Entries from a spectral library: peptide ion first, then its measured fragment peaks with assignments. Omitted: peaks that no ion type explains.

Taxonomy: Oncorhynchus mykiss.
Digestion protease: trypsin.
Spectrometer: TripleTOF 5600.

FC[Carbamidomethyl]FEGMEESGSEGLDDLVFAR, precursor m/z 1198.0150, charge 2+
```
308.101|63 "b2"
393.227|49 "y3"
437.149|21 "internal C[Carbamidomethyl]FE"
584.214|42 "b4"
605.366|100 "y5"
720.391|83 "y6"
835.425|25 "y7"
948.533|21 "y8"
1134.564|42 "y10"
1221.606|41 "y11"
1278.642|44 "y12"
1279.635|68 "y12 isotope"
1365.638|58 "y13"
```
Estimated confidence: 99%

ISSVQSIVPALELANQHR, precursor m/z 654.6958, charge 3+
```
201.126|14 "b2"
216.100|5 "internal QS"
228.134|4 "internal VQ"
270.148|16 "b3-H2O"
311.174|4 "internal QSI-H2O"
329.181|7 "internal QSI"
369.220|8 "b4-H2O"
402.197|4 "internal SSVQ"
428.249|5 "internal VQSI"
440.228|6 "y3"
537.260|5 "y4-NH3"
554.280|8 "y4"
566.305|6 "y10-NH3^2+"
574.805|25 "y10^2+"
624.343|9 "y11^2+"
625.322|17 "y5"
680.899|5 "y12^2+"
724.401|13 "y13^2+"
738.402|16 "y6"
779.930|4 "y14-NH3^2+"
788.436|12 "y14^2+"
867.447|27 "y7"
881.482|5 "y16^2+"
925.005|5 "y17^2+"
980.534|16 "y8"
982.558|2 "b10"
1131.603|7 "y10-NH3"
1148.617|100 "y10"
1229.688|2 "y11-H2O"
1247.685|17 "y11"
1360.779|3 "y12"
1557.858|3 "y14-H2O"
```
Estimated confidence: 99%

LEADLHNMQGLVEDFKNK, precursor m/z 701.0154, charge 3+
```
243.134|44 "b2"
261.159|44 "y2"
389.247|33 "y3"
429.201|33 "b4"
511.208|44 "internal HNMQ"
780.385|61 "y6"
924.430|33 "b8"
929.942|100 "y16^2+"
1049.559|52 "y9"
1109.483|39 "b10"
1222.583|33 "b11"
1405.701|11 "y12-NH3"
```
Estimated confidence: 99%

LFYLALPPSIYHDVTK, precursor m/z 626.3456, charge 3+
```
233.167|17 "a2"
248.165|3 "y2"
249.157|12 "internal YL-CO"
261.162|21 "b2"
277.155|21 "internal YL"
283.141|4 "internal FY-CO"
311.139|5 "internal FY"
347.232|2 "y3"
348.191|17 "internal YLA"
424.222|20 "b3"
495.262|5 "internal FYLA"
529.240|2 "internal IYHD"
530.272|8 "y9^2+"
599.310|6 "y5"
727.401|3 "y13^2+"
762.386|8 "y6"
808.927|3 "y14^2+"
962.494|10 "y8"
1059.545|24 "y9"
1138.585|2 "y10-H2O"
1156.601|100 "y10"
1340.720|3 "y12"
```
Estimated confidence: 99%

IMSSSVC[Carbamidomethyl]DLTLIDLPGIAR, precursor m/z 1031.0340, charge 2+
```
245.134|17 "b2"
246.156|21 "y2"
416.268|25 "y4"
513.309|71 "y5"
626.397|100 "y6"
741.437|23 "y7"
747.330|17 "b7-H2O"
854.519|29 "y8"
967.593|21 "y9"
1068.629|25 "y10"
1456.782|75 "y13"
```
Estimated confidence: 99%